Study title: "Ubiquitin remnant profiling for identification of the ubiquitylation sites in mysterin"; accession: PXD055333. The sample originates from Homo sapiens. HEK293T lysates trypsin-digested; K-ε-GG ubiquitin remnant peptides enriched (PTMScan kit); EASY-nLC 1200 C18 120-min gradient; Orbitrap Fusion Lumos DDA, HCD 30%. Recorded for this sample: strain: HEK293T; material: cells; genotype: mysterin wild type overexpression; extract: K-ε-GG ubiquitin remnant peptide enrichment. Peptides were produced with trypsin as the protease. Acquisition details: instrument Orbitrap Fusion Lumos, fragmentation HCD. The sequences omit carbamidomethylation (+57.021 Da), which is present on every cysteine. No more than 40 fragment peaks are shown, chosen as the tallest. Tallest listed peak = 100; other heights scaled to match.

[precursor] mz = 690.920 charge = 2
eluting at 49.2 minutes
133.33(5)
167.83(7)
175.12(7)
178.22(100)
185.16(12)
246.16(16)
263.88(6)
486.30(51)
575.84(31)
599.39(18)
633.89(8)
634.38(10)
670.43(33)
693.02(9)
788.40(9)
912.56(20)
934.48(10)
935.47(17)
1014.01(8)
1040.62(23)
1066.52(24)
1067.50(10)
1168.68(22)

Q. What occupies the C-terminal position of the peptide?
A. R = arginine.

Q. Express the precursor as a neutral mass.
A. 1379.825 Da, found by subtracting 1.00728 from the m/z and multiplying the difference by 2.

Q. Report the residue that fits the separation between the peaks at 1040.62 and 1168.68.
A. A residue mass of 128.06, that of glutamine (Q), matches the observed gap of 128.06.

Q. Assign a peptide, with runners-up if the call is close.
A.
1. IVQQK(+114.04)ALPLTR (confidence 0.99)

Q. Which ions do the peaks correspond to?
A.
- 175.12: y1
- 185.16: a2
- 486.30: y4
- 575.84: y9-H2O++
- 599.39: y5
- 634.38: y10++
- 670.43: y6
- 912.56: y7
- 1040.62: y8
- 1168.68: y9

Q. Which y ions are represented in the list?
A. y1, y4, y5, y6, y7, y8, y9 and y10.

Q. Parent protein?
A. Condensin complex subunit 1 (NCAPD2, Q15021), residues 391 to 401.

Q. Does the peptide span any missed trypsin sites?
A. No.

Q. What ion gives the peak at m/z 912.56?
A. m/z 912.56 is identified as y7, representing the last 7 residues (KALPLTR), charge 1+.